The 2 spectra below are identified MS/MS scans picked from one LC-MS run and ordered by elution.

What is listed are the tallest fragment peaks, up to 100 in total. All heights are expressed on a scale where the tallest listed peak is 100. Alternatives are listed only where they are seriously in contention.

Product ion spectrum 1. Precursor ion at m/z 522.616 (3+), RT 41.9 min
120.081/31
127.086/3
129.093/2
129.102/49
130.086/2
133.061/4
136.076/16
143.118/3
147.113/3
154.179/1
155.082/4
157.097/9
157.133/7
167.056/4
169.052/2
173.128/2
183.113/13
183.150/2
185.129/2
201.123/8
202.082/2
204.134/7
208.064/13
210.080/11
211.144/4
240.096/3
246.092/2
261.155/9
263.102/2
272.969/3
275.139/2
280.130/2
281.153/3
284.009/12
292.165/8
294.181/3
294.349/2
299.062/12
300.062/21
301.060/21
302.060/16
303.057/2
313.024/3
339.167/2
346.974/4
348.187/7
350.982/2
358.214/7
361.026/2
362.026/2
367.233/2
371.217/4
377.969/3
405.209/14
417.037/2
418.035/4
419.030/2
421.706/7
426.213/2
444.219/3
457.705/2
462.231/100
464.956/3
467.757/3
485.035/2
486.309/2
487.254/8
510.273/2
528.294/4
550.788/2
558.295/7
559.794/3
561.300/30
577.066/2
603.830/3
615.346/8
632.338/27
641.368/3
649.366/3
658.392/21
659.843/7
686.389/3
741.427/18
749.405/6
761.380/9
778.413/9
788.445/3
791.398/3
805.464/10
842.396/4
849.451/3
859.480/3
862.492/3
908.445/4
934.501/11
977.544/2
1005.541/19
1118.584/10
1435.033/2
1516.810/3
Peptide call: GVYKPLFEAVGGSGGK [firm]
Modifications: none | Protein's organism: Homo sapiens | Stretches of unproven order: G1-V2, Y3-K4, P5-L6
Annotated peaks: 462.231: y6; 129.102: a2; 120.081: imm(F); 561.300: y7; 632.338: y8; 658.392: b6; 1005.541: b9; 136.076: imm(Y); 405.209: y5; 934.501: b8; 805.464: b7; 1118.584: y12; 157.097: b2; 261.155: y3; 761.380: y9; 292.165: a3; 487.254: int. PLFE; 558.295: int. PLFEA; 204.134: y2; 348.187: y4; 358.214: int. PLF; 908.445: y10; 211.144: int. PL; 467.757: b8(2+); 444.219: y6-H2O; 641.368: b6-NH3; 147.113: y1; 559.794: y12(2+); 281.153: y7(2+); 486.309: int. KPLF; 977.544: a9; 183.150: int. PL-CO; 202.082: int. GGS; 550.788: y12-H2O(2+); 130.086: y1-NH3

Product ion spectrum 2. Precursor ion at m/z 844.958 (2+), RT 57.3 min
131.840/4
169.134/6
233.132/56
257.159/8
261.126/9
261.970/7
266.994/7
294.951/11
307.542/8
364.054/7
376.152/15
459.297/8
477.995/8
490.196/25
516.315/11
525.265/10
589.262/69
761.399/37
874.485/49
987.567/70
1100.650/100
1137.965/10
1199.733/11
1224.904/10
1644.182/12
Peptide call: M(+15.99)IDNVILLMNGALQK [firm]
Modifications: oxidation on M1 | Protein's organism: Homo sapiens | Stretches of unproven order: M1-I2, M9-N10, A12-K15
Annotated peaks: 1100.650: y10; 987.567: y9; 589.262: b5; 233.132: a2; 874.485: y8; 761.399: y7; 490.196: b4; 376.152: b3; 516.315: y5; 1199.733: y11; 525.265: b5-CH4SO; 261.126: b2; 459.297: y4; 257.159: y2-H2O

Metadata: The sample material stems from Homo sapiens. For these spectra the fragmentation method was HCD.